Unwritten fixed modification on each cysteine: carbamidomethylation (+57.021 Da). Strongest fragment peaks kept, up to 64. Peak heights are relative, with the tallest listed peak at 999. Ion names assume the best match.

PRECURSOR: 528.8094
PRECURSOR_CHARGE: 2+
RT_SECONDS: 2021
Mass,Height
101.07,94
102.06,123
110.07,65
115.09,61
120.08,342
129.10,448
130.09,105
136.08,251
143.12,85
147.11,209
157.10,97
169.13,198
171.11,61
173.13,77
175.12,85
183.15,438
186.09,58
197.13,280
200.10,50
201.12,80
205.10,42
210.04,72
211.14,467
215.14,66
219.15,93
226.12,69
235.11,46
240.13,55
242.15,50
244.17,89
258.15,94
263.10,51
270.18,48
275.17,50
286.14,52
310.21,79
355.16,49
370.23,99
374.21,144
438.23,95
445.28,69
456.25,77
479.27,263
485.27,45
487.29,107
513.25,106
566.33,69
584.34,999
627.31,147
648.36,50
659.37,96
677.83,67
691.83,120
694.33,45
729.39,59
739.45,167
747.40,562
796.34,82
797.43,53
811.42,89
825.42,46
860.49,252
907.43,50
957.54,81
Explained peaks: 147.11: y1, 487.29: y5, 584.34: y6, 747.40: y7, 374.21: y7^2, 860.49: y8, 957.54: y9, 479.27: y9^2, 197.13: b2, 310.21: b3, 129.10: y1-H2O, 130.09: y1-NH3, 566.33: y6-H2O, 729.39: y7-H2O, 169.13: a2, 157.10: int(GV), 183.15: int(PL-CO), 211.14: int(PL), 438.23: int(PPSGV), 136.08: imm. Y
First choice: VPLYPPSGVK
How sure: 0.99
Chemical formula: C51H81N11O13
Monoisotopic mass: 1055.6015 Da
Explained intensity: 60%
Cleavages seen: 6 of 9
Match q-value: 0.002
Precursor neutral mass: 1055.604 Da
Order not shown by the fragments: P6-V9

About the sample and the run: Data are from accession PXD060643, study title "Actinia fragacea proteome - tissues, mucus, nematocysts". Source organism: Actinia fragacea. Sample details: extract: SDT buffer protein extract, trypsin digest. Protease: trypsin. Acquisition: HCD on Q Exactive HF.